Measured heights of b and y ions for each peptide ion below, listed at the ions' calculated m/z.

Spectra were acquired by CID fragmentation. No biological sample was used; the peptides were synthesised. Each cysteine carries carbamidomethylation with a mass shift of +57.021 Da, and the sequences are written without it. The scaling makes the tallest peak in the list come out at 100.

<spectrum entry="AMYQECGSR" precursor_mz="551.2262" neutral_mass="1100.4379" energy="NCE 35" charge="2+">
<peak_mz>175.119 203.085 262.151 319.172 366.148 450.187 479.203 494.207 515.708 608.246 623.249 736.304 783.280 840.302 899.368 927.333</peak_mz>
<height>7.0 8.0 2.0 9.0 7.0 100.0 20.0 7.0 8.0 33.0 9.0 32.0 5.0 2.0 47.0 3.0</height>
<label>"y1" "b2" "y2" "y3" "b3" "y7 2+" "y4" "b4" "y8 2+" "y5" "b5" "y6" "b6" "b7" "y7" "b8"</label>
</spectrum>

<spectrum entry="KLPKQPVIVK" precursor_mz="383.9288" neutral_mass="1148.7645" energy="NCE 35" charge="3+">
<peak_mz>147.113 234.171 242.186 246.181 278.197 298.200 339.239 342.226 359.265 396.261 406.274 452.803 454.800 458.334 467.334 502.337 511.342 555.386 595.393 683.445</peak_mz>
<height>5.0 2.0 5.0 6.0 29.0 5.0 4.0 6.0 8.0 2.0 4.0 2.0 100.0 3.0 31.0 8.0 20.0 49.0 4.0 3.0</height>
<label>"y1" "b4 2+" "b2" "y2" "y5 2+" "b5 2+" "b3" "y6 2+" "y3" "b7 2+" "y7 2+" "b8 2+" "y8 2+" "y4" "b4" "b9 2+" "y9 2+" "y5" "b5" "y6"</label>
</spectrum>

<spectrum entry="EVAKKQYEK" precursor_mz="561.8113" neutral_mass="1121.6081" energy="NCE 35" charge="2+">
<peak_mz>229.118 276.155 300.155 412.237 428.250 439.219 447.756 488.759 497.290 556.345 695.372 823.467 847.467 894.504 976.510 993.573</peak_mz>
<height>2.0 6.0 5.0 1.0 1.0 8.0 100.0 3.0 12.0 1.0 1.0 11.0 4.0 6.0 3.0 3.0</height>
<label>"b2" "y2" "b3" "y6 2+" "b4" "y3" "y7 2+" "b8 2+" "y8 2+" "b5" "y5" "y6" "b7" "y7" "b8" "y8"</label>
</spectrum>

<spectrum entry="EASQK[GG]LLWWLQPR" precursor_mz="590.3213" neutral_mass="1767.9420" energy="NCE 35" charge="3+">
<peak_mz>175.119 200.619 201.087 257.161 272.172 350.200 386.203 400.230 416.178 442.745 499.782 513.314 535.785 556.324 628.825 658.315 677.393 685.367 699.394 741.422 749.396 771.400 784.938 884.484 885.473 998.557 1070.563</peak_mz>
<height>2.0 1.0 1.0 4.0 58.0 26.0 1.0 84.0 2.0 58.0 17.0 100.0 24.0 6.0 31.0 3.0 35.0 36.0 72.0 7.0 13.0 9.0 18.0 14.0 55.0 3.0 7.0</height>
<label>"y1" "y3 2+" "b2" "y4 2+" "y2" "y5 2+" "b6 2+" "y3" "b4" "b7 2+" "y7 2+" "y4" "b8 2+" "y8 2+" "b9 2+" "b5" "y9 2+" "b10 2+" "y5" "y10 2+" "b11 2+" "b6" "y11 2+" "b7" "y6" "y7" "b8"</label>
</spectrum>